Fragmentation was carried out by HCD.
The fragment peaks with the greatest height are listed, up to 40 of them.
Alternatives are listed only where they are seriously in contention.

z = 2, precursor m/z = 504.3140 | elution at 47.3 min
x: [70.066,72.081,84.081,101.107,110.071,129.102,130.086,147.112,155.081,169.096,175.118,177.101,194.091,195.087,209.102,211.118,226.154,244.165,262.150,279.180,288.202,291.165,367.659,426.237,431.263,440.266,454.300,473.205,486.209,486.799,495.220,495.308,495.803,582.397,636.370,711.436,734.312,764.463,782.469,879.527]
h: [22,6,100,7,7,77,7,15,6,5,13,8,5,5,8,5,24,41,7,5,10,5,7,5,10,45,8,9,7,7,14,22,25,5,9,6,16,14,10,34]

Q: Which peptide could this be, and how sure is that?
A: KPAEKPLPK
Estimated probability: 99%

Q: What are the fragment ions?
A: 84.08 K-17 immonium | 129.10 y1-18 | 440.27 y8^2 | 244.17 y2 | 879.53 y8 | 495.80 precursor-17^2 | 226.15 b2 | 495.31 precursor-18^2 | 70.07 P immonium | 147.11 y1 | 764.46 b7 | 782.47 y7 | 431.26 b8^2 | 636.37 int PAEKPL | 454.30 y4 | 101.11 a1 | 130.09 y1-17 | 711.44 y6 | 426.24 b4 | 279.18 b3-18 | 582.40 y5 | 169.10 int PA

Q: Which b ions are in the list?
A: b2, b4, b7 and b8.

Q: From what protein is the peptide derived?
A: Hepatoma-derived growth factor-related protein 2 (HDGFL2, Q7Z4V5), residues 278 to 286.

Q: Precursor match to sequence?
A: The calculated m/z equals 504.3160; accordingly, the error equals -4.0 ppm.

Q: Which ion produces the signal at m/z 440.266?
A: The peak at m/z 440.266 is the ion y8^2, which here means the last 8 residues (PAEKPLPK), charge 2+.